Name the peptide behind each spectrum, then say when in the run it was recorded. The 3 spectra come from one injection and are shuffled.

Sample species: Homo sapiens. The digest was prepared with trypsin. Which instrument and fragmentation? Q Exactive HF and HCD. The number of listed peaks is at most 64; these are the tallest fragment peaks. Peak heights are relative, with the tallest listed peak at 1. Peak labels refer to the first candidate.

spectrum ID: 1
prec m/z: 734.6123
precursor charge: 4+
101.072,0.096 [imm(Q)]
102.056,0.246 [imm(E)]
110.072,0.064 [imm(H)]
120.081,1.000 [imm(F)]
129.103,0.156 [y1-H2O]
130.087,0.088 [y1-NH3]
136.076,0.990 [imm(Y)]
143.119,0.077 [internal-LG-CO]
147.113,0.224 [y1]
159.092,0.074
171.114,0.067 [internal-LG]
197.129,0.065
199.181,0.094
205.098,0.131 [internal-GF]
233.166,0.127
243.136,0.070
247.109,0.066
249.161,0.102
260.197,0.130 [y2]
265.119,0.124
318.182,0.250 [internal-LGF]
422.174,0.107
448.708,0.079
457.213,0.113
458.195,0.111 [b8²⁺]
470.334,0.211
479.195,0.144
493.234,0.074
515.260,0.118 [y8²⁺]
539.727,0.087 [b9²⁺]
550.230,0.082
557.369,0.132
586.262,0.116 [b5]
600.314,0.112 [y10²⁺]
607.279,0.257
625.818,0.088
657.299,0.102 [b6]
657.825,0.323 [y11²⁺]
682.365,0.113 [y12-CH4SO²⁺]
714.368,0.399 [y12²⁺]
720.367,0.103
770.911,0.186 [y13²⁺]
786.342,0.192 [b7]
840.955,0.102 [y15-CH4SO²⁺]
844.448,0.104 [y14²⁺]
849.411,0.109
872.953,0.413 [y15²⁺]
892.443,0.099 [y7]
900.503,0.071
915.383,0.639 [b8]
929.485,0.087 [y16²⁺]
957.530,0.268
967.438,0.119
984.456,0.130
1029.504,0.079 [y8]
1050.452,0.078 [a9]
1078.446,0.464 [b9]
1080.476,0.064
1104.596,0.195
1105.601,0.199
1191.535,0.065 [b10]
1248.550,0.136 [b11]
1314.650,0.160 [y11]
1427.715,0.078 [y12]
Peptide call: GRQEDAEEYLGFILN[Deamidated]GLHEEM[Oxidation]LNLK
Est. probability: 98%
Alternative assignments: nothing close
RT (min): 98.8

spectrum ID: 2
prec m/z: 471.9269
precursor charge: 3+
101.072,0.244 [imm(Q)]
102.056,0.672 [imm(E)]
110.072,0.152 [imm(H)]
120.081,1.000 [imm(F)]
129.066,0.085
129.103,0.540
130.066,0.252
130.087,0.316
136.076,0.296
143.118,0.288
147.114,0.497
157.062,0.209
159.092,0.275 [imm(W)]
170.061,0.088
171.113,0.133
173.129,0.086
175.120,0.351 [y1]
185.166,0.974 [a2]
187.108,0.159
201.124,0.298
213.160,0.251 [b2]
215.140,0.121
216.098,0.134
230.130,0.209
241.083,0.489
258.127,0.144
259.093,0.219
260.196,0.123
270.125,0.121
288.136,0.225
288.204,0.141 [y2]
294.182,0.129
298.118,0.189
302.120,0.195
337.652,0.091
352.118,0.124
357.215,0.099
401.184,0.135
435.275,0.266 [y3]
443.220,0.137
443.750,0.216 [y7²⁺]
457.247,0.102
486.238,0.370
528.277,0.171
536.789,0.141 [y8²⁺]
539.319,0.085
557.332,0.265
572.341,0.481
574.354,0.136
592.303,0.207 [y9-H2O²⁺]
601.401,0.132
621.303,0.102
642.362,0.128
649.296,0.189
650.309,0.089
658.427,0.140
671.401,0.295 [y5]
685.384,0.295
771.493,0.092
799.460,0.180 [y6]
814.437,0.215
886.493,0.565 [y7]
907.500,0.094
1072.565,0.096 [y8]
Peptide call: VIEWSQVHFLR
Est. probability: 99%
Alternative assignments: nothing close
RT (min): 72.7

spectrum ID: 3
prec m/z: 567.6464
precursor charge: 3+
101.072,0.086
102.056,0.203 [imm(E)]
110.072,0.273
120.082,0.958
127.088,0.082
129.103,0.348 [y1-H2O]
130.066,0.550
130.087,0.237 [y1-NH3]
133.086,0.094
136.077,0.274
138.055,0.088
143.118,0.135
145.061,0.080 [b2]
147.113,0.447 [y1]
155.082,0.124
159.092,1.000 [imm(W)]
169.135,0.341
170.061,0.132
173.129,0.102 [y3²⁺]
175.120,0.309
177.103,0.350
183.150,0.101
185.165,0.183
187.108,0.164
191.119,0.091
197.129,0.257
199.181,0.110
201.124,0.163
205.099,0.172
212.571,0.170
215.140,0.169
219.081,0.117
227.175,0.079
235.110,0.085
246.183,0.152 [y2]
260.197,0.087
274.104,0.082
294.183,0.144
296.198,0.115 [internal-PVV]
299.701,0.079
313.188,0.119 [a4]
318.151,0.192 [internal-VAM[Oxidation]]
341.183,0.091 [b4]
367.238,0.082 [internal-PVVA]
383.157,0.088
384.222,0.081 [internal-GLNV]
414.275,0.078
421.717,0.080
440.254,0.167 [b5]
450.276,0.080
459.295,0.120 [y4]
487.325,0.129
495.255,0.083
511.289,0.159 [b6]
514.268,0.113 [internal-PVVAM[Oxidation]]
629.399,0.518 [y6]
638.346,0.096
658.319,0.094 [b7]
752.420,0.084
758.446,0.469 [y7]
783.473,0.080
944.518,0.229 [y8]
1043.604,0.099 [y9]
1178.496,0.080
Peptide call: SGPVVAM[Oxidation]VWEGLNVVK
Est. probability: 99%
Alternative assignments: nothing close
RT (min): 90.9